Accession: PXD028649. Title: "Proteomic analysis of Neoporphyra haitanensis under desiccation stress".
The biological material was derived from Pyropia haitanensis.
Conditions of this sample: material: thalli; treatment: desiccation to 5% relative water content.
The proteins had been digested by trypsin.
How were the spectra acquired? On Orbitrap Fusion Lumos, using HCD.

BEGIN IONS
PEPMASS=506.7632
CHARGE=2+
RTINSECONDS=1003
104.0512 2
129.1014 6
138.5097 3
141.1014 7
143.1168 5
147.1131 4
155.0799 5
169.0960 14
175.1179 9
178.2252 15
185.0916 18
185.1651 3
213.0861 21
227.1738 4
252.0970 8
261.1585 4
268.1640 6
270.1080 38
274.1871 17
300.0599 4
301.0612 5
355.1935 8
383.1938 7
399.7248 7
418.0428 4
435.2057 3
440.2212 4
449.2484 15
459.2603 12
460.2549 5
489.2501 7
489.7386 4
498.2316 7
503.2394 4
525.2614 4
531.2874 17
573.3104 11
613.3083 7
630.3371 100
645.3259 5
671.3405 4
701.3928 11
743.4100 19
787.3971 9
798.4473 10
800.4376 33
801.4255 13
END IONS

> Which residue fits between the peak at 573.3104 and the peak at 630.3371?
Here the gap is 57.0267, a match for glycine (G) with its residue mass of 57.0215.

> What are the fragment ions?
- 155.0799: int(PG)
- 175.1179: y1
- 185.0916: a2
- 213.0861: b2
- 252.0970: b3-18
- 268.1640: int(PGL)
- 270.1080: b3
- 383.1938: b4
- 440.2212: b5
- 449.2484: y10^2+
- 459.2603: y5
- 573.3104: y6
- 613.3083: y7-17
- 630.3371: y7
- 743.4100: y8
- 800.4376: y9

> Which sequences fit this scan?
DPGLGNGGLGR
Match confidence: 99%

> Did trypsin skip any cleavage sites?
It has none.

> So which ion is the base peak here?
The peak at m/z 630.3371 comes from y7, that is, the last 7 residues (GNGGLGR), charge 1+.

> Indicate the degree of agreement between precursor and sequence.
The theoretical value, m/z 506.7622, yields a relative error of +2.1 ppm.

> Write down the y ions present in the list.
y1, y5, y6, y7, y8, y9 and y10.